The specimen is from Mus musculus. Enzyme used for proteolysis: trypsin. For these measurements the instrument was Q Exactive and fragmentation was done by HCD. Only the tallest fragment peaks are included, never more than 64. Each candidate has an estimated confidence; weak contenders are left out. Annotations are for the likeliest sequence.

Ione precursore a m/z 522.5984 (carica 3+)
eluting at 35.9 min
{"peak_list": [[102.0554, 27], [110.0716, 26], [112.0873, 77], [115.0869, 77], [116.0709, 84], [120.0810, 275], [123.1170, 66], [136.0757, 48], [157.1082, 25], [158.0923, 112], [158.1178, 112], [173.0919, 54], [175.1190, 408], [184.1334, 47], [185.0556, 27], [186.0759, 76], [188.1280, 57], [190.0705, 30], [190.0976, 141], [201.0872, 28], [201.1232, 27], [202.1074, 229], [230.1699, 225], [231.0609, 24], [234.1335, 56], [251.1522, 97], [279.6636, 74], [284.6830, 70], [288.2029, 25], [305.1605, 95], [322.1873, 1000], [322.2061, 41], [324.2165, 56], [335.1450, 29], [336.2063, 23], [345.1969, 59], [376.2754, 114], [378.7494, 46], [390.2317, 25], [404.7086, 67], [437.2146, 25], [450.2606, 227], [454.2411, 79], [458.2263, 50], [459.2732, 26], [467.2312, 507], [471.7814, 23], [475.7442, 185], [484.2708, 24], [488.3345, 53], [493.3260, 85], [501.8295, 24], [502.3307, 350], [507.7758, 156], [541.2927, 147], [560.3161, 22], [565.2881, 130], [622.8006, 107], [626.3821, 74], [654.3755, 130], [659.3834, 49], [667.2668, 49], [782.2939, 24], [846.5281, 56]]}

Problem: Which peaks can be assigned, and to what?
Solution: 175.1190 y1, 322.1873 y2, 437.2146 y3, 667.2668 y5, 782.2939 y6, 345.1969 b1, 251.1522 b2^2, 279.6636 b3^2, 336.2063 b4^2, 450.2606 b6^2, 507.7758 b7^2, 565.2881 b8^2, 622.8006 b9^2, 157.1082 y1-18, 158.0923 y1-17, 305.1605 y2-17, 484.2708 b2-17, 541.2927 b3-17, 654.3755 b4-17, 231.0609 DD internal, 112.0873 R-17 immonium, 120.0810 F immonium, 230.1699 intact tag

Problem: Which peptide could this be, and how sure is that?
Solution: (tmt)-DRGIIDDDDFR - 0.99

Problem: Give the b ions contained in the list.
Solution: b1, b2, b3, b4, b6, b7, b8 and b9.

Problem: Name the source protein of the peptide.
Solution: Terminal uridylyltransferase 7 (Tut7, Q5BLK4), residues 15 to 25.

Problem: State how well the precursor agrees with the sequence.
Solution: The error is +3.1 ppm, given a calculated m/z of 522.5968.

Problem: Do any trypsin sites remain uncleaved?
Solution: Yes: after R2 (1 in all).